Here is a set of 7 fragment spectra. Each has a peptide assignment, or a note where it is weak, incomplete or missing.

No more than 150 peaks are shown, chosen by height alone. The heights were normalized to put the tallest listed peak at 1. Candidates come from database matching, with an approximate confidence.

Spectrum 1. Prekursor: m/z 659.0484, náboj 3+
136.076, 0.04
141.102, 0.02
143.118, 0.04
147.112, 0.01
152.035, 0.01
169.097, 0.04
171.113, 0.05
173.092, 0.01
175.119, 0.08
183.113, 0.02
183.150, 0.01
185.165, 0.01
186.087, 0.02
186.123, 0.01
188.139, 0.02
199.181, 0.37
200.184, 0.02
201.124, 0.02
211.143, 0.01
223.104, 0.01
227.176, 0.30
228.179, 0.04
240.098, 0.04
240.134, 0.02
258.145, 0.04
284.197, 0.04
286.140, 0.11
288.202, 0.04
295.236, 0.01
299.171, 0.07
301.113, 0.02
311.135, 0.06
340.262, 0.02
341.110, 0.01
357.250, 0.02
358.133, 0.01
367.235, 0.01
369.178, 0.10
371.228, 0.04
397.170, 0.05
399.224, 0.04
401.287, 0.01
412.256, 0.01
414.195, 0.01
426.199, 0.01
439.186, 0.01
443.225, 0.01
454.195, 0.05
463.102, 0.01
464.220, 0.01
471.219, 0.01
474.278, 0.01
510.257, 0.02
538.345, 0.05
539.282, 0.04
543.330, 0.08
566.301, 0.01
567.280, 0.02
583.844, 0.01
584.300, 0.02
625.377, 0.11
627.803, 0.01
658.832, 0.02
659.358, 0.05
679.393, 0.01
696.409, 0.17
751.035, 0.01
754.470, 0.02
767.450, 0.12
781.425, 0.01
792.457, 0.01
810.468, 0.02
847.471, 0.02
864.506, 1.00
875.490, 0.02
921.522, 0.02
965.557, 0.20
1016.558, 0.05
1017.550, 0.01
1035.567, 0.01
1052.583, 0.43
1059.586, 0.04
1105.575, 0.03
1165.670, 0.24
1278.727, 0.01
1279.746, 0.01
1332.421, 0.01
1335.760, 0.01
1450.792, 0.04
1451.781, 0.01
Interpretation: LLIGQN[+0.9840]GILSTPAASHIIR (prob. 0.95)
Modified residues: deamidation on N6
Backbone bonds with an ion: 15 of 18
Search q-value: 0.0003
Protein: Phosphoglucomutase (BJF96_g7742, A0A2J8FEV0)
Residues the ladder does not order: G4-Q5, G7-I8
Identified fragments: 175.12 y1, 288.20 y2, 401.29 y3, 538.35 y4, 625.38 y5, 696.41 y6, 767.45 y7, 864.51 y8, 965.56 y9, 1052.58 y10, 1165.67 y11, 1335.76 y13, 1450.79 y14, 227.18 b2, 340.26 b3, 810.47 b8, 1279.75 b13, 679.39 y6-NH3, 847.47 y8-NH3, 474.28 y9-H2O(2+), 1035.57 y10-NH3, 781.43 y15-NH3(2+), 792.46 b8-H2O, 199.18 a2, 141.10 PA-CO internal, 143.12 IG-CO internal, 169.10 PA internal, 171.11 IG internal, 183.11 LS-H2O internal, 186.09 GQ internal, 201.12 LS internal, 240.13 PAA internal, 284.20 LIG internal, 286.14 N[+0.9840]GI internal, 299.17 IGQ internal, 301.11 GQN[+0.9840] internal, 358.13 GQN[+0.9840]G internal, 371.23 GILS internal, 399.22 N[+0.9840]GIL internal, 412.26 LIGQ internal, 414.20 IGQN[+0.9840] internal, 200.18 a2 iso1, 228.18 b2 iso1

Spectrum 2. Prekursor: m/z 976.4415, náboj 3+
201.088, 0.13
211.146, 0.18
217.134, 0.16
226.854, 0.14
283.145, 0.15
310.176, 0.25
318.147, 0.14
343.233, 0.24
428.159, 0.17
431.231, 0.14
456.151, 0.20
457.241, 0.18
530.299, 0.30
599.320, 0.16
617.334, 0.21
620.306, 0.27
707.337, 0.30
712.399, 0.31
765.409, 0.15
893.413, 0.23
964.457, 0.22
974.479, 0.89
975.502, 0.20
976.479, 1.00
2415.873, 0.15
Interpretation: [+57.0215]-YPIVSIEDPFAEDDWEAWSYFYK (prob. 0.70)
Identified fragments: 310.18 y2, 457.24 y3, 620.31 y4, 707.34 y5, 893.41 y6, 964.46 y7, 318.15 b2, 431.23 b3, 530.30 b4, 617.33 b5, 974.48 b8, 599.32 b5-H2O, 712.40 b6-H2O, 201.09 AE internal, 211.15 PI internal

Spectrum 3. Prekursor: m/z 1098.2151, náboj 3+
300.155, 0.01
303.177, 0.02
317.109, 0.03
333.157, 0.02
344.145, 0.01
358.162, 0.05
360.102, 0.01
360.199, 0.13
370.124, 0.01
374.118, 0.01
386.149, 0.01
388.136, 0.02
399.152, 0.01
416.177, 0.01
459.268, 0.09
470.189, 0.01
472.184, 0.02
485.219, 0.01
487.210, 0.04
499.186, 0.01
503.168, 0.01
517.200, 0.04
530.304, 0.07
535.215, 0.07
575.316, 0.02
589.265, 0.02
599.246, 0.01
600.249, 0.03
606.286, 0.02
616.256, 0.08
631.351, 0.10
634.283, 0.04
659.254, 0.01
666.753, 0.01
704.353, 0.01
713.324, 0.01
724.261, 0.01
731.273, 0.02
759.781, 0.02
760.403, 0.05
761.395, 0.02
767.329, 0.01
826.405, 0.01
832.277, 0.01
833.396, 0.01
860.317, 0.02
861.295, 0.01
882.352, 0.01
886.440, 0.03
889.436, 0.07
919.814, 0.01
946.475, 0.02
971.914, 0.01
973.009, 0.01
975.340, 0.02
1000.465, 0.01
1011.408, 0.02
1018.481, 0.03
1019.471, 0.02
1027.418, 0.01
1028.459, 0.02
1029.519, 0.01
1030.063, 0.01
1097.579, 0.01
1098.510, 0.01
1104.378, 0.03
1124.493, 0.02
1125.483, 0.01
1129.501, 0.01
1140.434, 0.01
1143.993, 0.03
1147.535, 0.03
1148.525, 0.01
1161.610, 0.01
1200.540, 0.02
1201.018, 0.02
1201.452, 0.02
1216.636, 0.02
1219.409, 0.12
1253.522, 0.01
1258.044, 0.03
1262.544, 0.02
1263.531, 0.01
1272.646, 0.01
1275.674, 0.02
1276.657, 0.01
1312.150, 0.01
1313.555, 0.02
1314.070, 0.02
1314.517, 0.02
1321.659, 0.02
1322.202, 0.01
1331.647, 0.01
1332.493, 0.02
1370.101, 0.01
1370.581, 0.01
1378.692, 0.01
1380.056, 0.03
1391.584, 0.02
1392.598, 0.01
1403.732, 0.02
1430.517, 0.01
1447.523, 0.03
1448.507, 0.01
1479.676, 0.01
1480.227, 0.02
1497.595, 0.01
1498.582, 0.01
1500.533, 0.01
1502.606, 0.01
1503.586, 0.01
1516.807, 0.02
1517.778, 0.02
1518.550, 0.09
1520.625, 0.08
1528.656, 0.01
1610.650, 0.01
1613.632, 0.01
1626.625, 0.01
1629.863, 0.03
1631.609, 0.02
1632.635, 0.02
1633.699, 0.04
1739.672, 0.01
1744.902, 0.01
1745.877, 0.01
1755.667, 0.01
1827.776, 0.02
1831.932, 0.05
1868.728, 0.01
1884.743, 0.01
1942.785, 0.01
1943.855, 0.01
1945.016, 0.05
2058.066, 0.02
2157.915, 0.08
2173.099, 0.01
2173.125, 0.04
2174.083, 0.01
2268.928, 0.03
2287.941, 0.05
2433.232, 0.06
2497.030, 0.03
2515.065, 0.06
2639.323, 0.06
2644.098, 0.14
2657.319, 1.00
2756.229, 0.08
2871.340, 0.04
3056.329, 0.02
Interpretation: AFNSDVPQC[+57.0215]VDILSDILQNSKLEESAIER via the M+2 peak (prob. 0.99)
Modified residues: carbamidomethylation on C9
Backbone bonds with an ion: 18 of 28
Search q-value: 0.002
Protein: mitochondrial processing peptidase (BJF96_g809, A0A2J8CFV5)
Residues the ladder does not order: A1-N3, S4-D5, P7-Q8, C9-V10, S20-K21, S25-R29
Identified fragments: 575.32 y5, 704.35 y6, 833.40 y7, 946.48 y8, 1161.61 y10, 1275.67 y11, 1403.73 y12, 1516.81 y13, 1629.86 y14, 1744.90 y15, 1831.93 y16, 1945.02 y17, 973.01 y17(2+), 2058.07 y18, 2173.13 y19, 1216.64 y21(2+), 2657.32 y23, 1378.69 y24(2+), 333.16 b3, 535.22 b5, 634.28 b6, 2639.32 y23-H2O, 517.20 b5-H2O, 713.32 b7-H2O, 606.29 a6, 317.11 NSD internal, 386.15 PQC[+57.0215] internal, 416.18 NSDV internal, 485.22 VPQC[+57.0215] internal

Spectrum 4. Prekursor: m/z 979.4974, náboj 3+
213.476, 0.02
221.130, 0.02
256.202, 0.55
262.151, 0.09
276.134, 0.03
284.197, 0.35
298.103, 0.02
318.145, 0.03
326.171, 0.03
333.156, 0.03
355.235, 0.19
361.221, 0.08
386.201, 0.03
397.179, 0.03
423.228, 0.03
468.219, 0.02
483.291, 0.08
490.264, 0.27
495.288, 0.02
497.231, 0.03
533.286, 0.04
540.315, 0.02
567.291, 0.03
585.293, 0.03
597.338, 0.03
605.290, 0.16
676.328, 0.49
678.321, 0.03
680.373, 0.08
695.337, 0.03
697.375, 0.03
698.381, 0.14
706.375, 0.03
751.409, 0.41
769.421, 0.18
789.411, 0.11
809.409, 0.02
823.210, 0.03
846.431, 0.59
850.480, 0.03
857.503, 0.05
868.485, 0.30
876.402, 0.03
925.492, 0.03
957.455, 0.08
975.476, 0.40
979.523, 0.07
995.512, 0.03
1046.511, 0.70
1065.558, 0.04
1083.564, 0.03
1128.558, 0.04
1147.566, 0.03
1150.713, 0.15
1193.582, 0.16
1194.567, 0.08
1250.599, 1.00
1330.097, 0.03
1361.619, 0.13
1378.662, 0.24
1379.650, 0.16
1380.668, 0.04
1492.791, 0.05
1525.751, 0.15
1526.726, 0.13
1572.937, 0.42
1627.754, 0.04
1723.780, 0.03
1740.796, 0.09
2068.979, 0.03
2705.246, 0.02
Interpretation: [+57.0215]-LLAQGGTAVGTGINTFQGFAEGIADEVSR (prob. 0.75)
Identified fragments: 262.15 y2, 361.22 y3, 490.26 y4, 605.29 y5, 676.33 y6, 789.41 y7, 846.43 y8, 975.48 y9, 1046.51 y10, 1193.58 y11, 1250.60 y12, 1378.66 y13, 1525.75 y14, 1740.80 y16, 2068.98 y20, 284.20 b2, 355.24 b3, 483.29 b4, 540.32 b5, 597.34 b6, 698.38 b7, 769.42 b8, 868.49 b9, 1083.56 b12, 386.20 y7-H2O(2+), 957.46 y9-H2O, 1361.62 y13-NH3, 1723.78 y16-NH3, 680.37 b7-H2O, 751.41 b8-H2O, 850.48 b9-H2O, 1065.56 b12-H2O, 256.20 a2, 276.13 FQ internal, 333.16 FQG internal

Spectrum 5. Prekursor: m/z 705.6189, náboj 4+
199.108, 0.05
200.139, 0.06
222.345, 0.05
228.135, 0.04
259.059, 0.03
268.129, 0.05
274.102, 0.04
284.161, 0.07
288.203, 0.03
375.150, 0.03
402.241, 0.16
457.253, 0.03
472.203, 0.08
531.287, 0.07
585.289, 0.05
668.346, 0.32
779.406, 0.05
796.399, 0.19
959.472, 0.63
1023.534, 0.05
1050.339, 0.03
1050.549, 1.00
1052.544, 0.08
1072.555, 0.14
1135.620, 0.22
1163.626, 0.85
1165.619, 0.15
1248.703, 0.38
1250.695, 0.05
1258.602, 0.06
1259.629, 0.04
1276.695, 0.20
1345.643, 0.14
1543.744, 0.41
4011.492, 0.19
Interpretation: STLINVLTGELIPTSGEIYQHENIR and a sodium ion in place of a proton (+21.982 Da), position not fixed by the fragments (prob. 0.90)
Protein: Uncharacterized protein (BJF96_g5466, A0A2J8EWS0)
Identified fragments: 288.20 y2, 402.24 y3, 531.29 y4, 668.35 y5, 796.40 y6, 959.47 y7, 1072.56 y8, 1258.60 y10, 1345.64 y11, 1543.74 y13, 1259.63 y22(2+), 1050.55 b10, 1163.63 b11, 1276.70 b12, 284.16 b3-H2O, 199.11 PT internal, 200.14 IN-CO internal, 228.14 IN internal, 274.10 SGE internal, 375.15 TSGE internal, 472.20 PTSGE internal, 585.29 PTSGEI internal

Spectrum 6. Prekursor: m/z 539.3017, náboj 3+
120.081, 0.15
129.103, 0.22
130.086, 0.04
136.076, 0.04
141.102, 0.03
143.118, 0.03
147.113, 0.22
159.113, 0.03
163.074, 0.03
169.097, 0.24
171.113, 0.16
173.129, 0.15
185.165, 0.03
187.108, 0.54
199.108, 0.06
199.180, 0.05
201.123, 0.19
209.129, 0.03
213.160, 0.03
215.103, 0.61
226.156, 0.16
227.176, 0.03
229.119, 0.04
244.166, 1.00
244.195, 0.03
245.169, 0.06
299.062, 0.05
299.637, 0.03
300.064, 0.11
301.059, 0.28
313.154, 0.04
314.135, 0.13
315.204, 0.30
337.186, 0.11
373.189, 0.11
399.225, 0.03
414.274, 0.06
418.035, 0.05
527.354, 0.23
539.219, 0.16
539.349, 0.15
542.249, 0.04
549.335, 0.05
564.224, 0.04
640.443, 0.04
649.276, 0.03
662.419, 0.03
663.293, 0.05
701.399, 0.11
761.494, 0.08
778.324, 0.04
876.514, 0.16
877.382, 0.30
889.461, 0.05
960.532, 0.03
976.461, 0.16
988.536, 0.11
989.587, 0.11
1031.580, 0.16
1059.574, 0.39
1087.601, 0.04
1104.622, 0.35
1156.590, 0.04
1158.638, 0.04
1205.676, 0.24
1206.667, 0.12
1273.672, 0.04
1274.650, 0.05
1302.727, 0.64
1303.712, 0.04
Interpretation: VDVPTDIDVILVAPK, carrying a sodium ion in place of a proton (+21.982 Da) at an undetermined site (prob. 0.90)
Protein: Ketol-acid reductoisomerase, mitochondrial (BJF96_g7234, A0A2J8BXJ1)
Identified fragments: 147.11 y1, 244.17 y2, 315.20 y3, 414.27 y4, 527.35 y5, 640.44 y6, 876.51 y8, 989.59 y9, 1104.62 y10, 1205.68 y11, 1302.73 y12, 701.40 y13(2+), 215.10 b2, 877.38 b8, 976.46 b9, 129.10 y1-H2O, 130.09 y1-NH3, 226.16 y2-H2O, 1087.60 y10-NH3, 187.11 a2, 141.10 AP-CO internal, 143.12 VA-CO internal, 169.10 AP internal, 171.11 VA internal, 185.17 VI-CO internal, 199.11 PT internal, 199.18 IL-CO internal, 201.12 DI-CO internal, 213.16 VI internal, 227.18 IL internal, 229.12 DI internal, 314.14 PTD internal, 663.29 PTDID[+21.9819]V internal, 245.17 y2 iso1

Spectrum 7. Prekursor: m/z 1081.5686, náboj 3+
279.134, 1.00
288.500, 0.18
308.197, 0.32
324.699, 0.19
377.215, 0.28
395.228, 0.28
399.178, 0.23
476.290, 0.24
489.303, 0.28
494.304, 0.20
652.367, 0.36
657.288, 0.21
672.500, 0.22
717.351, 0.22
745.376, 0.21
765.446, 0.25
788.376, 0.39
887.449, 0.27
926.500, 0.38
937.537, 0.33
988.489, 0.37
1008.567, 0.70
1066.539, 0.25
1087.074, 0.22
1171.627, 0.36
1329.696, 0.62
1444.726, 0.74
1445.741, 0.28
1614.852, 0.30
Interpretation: AAAASSSEIVTPPISVFGIDGTYATALYTAAVK (prob. 0.90)
Modified residues: none
Backbone bonds with an ion: 12 of 32
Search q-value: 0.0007
Protein: ATP synthase subunit 5, mitochondrial (BJF96_g885, A0A2J8CW02)
Peptide ends: one end was not made by the enzyme
Residues the ladder does not order: A1-I9, P12-F17, G18-I19, G21-T22, T25-A26, T29-K33
Identified fragments: 489.30 y5, 652.37 y6, 765.45 y7, 937.54 y9, 1008.57 y10, 1171.63 y11, 1329.70 y13, 1444.73 y14, 1614.85 y16, 788.38 b9, 887.45 b10, 988.49 b11, 657.29 b8-H2O, 308.20 PPI internal, 395.23 VTPP internal, 1445.74 y14 iso1

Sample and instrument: Source organism: Verticillium dahliae JR2. The peptides result from digestion with trypsin. Spectrometer: Q Exactive HF. Multiply charged fragments may be listed at their singly charged m/z, since the data were charge-deconvoluted.